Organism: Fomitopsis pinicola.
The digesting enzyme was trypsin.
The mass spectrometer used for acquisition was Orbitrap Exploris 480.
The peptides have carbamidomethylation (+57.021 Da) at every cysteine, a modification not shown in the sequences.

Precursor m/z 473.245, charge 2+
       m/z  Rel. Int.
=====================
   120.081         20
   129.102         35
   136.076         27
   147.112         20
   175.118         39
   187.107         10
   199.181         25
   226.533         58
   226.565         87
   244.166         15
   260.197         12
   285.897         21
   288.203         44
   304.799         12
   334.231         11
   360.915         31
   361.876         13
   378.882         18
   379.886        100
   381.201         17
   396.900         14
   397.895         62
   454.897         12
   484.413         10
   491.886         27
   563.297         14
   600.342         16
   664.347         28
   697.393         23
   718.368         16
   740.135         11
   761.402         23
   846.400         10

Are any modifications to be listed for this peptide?
Yep: acetylation on the N-terminus and oxidation on M6.

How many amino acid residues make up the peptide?
Number of residues: 8.

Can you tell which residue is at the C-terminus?
Arginine, R.

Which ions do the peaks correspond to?
y1 +R 175.118; y2 +L 288.203; y4 +QM[Oxidation] 563.297; y5 +T 664.347; y6 +P 761.402; y6^2 381.201; y5-CH4SO 600.342

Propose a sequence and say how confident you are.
{"[Acetyl]-AAPTQM[Oxidation]LR": "99%"}

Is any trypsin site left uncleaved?
No, none.

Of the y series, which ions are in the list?
y1, y2, y4, y5 and y6.

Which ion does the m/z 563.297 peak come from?
The peak at m/z 563.297 is assigned to y4, which represents the last 4 residues (QMLR), charge 1+.